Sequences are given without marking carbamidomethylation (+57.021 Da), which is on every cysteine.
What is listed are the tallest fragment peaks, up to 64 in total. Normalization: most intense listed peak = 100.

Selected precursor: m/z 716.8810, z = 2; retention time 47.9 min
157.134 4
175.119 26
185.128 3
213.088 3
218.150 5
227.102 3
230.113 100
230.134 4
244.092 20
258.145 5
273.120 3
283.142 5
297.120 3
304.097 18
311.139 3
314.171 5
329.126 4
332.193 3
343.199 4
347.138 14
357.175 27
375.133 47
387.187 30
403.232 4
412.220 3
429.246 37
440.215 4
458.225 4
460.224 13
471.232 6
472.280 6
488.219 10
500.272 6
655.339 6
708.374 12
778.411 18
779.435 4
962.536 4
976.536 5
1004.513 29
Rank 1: EGQRPPLPEPGQK
How sure: probable, 90%
Runners-up: -
Modifications: none
Precursor error: +0.3 ppm
Species: Pseudomonas aeruginosa
Order taken from the database: E1-R4, P5-L7, P8-E9, G11-K13
Marked peaks:
y4 429.246
b9 1004.513
b7 778.411
precursor-NH3^2 708.374
b4 471.232
y6 655.339
int. PGQ 283.142
y2-NH3 258.145
y9 962.536
b3-H2O 297.120
y3 332.193
y4-NH3 412.220

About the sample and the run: organism=Pseudomonas aeruginosa PAO1. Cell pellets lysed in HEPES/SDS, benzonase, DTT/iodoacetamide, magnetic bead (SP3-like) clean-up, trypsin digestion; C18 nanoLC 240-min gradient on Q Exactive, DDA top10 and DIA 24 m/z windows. Proteolysis was carried out with trypsin. Acquisition was done on Q Exactive.